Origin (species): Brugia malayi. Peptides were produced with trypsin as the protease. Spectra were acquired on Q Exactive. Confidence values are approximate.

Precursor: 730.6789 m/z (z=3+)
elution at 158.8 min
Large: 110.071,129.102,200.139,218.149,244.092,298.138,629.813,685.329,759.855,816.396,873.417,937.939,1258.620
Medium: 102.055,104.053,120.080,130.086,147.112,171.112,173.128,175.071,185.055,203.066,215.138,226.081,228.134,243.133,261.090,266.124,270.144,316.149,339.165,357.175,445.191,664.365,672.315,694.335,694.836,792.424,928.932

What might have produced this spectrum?
#1 DSIENLMEPTMHQFGLEAK (0.99)

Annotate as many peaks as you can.
m/z 759.855: y13²⁺
m/z 629.813: y11²⁺
m/z 298.138: b3-H2O
m/z 937.939: y16²⁺
m/z 873.417: y15²⁺
m/z 110.071: Imm-H
m/z 685.329: y12-H2O²⁺
m/z 1258.620: y11
m/z 218.149: y2
m/z 200.139: y2-H2O
m/z 129.102: y1-H2O
m/z 244.092: internal EN
m/z 816.396: y14²⁺
m/z 175.071: a2
m/z 203.066: b2
m/z 147.112: y1
m/z 357.175: internal IEN
m/z 104.053: Imm-M
m/z 243.133: internal IE
m/z 316.149: b3
m/z 672.315: b6
m/z 694.836: y12²⁺ iso1
m/z 226.081: internal EN-H2O
m/z 694.335: y12²⁺
m/z 445.191: b4
m/z 130.086: y1-NH3
m/z 228.134: internal NL
m/z 102.055: Imm-E
m/z 664.365: y6
m/z 261.090: internal ME
m/z 120.080: Imm-F
m/z 215.138: internal IE-CO
m/z 928.932: y16-H2O²⁺
m/z 185.055: b2-H2O
m/z 266.124: internal HQ
m/z 339.165: internal IEN-H2O
m/z 792.424: y7
m/z 171.112: internal GL

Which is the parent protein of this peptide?
Collagenase NC10 and Endostatin family protein (Bm8092, A0A4E9FM88), residues 377 to 395.

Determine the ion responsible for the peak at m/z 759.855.
What appears at m/z 759.855 is y13²⁺, namely the last 13 residues (MEPTMHQFGLEAK), charge 2+.

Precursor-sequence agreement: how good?
The calculated m/z comes out at 730.6784, for an error of +0.7 ppm.